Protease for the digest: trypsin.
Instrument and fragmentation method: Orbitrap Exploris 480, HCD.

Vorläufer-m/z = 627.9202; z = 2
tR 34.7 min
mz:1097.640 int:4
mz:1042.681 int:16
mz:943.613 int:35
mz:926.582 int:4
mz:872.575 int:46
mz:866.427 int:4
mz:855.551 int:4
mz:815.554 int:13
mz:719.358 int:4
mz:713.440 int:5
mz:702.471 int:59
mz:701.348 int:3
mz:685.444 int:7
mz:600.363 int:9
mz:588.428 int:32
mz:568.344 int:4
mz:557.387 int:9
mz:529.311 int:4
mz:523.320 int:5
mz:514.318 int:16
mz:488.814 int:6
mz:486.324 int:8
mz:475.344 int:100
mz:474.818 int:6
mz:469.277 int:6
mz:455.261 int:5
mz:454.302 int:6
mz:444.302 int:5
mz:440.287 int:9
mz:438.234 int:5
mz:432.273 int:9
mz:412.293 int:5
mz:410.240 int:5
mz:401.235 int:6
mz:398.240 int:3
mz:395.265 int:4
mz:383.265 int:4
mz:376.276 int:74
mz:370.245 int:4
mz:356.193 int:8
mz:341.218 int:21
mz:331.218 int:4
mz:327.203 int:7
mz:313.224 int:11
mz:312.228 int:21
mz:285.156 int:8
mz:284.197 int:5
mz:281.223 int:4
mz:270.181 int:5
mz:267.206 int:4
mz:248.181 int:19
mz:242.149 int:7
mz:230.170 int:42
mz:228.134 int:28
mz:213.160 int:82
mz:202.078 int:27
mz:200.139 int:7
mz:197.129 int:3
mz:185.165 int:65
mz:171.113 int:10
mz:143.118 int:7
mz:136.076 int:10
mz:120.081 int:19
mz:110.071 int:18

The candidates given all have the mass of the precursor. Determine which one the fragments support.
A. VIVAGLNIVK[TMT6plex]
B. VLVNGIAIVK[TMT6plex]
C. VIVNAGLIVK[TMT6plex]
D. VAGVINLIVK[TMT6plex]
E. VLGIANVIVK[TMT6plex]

VIVAGLNIVK[TMT6plex], labeled A. A count of matched b and y ions gives 12 for A, 7 for B, 7 for C, 8 for D and 10 for E.

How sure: secure
Assigned peaks:
143.12,int VA-CO
171.11,int VA
185.17,a2
200.14,int LN-CO
213.16,b2
228.13,int LN
230.17,whole tag
242.15,int AGL
284.20,int IVA
285.16,int GLN
312.23,b3
327.20,int NIV
341.22,int LNI
356.19,int AGLN
376.28,y1
383.27,b4
398.24,int GLNI
412.29,a5
440.29,b5
475.34,y2
588.43,y3
685.44,y4-NH3
702.47,y4
815.55,y5
855.55,y6-NH3
872.58,y6
926.58,y7-NH3
943.61,y7
1042.68,y8